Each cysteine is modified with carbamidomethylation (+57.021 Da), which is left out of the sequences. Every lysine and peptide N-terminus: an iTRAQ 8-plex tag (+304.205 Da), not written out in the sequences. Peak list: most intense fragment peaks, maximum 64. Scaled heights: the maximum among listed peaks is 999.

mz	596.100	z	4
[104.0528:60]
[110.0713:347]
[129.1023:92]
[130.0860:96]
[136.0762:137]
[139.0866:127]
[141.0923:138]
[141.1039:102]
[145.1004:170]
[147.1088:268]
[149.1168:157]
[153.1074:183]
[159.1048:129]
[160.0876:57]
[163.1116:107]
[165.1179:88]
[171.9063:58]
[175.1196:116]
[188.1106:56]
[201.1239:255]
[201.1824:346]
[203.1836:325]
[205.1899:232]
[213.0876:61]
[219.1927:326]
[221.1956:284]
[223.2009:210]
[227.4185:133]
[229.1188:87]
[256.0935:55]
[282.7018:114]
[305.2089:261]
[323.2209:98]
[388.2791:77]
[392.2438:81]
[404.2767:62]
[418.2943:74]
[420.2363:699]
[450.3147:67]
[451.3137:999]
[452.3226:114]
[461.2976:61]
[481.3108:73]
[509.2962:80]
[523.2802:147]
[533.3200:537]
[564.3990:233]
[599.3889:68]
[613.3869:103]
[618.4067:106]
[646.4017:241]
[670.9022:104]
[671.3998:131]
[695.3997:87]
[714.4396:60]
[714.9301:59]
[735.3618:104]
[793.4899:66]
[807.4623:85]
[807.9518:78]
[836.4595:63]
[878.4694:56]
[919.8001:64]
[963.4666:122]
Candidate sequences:
1) DLLFKDSADGFLK (0.99)
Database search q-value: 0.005
Order taken from the database: F4-K5, S7-F11
Peak labels:
282.7018	y2++
305.2089	whole tag
392.2438	a1
420.2363	b1
451.3137	y1
533.3200	b2
564.3990	y2
613.3869	b5++
618.4067	a3
646.4017	b3
670.9022	b6++
671.3998	b6++ 13C
695.3997	FKD internal

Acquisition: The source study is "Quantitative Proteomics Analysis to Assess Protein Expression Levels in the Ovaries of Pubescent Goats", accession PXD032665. This sample is of Capra hircus origin. Sample details: strain: Anhui white goat; material: ovary; itraq mix: prepubertal and pubertal ovaries. enzyme=trypsin. Instrument for these spectra: Q Exactive HF.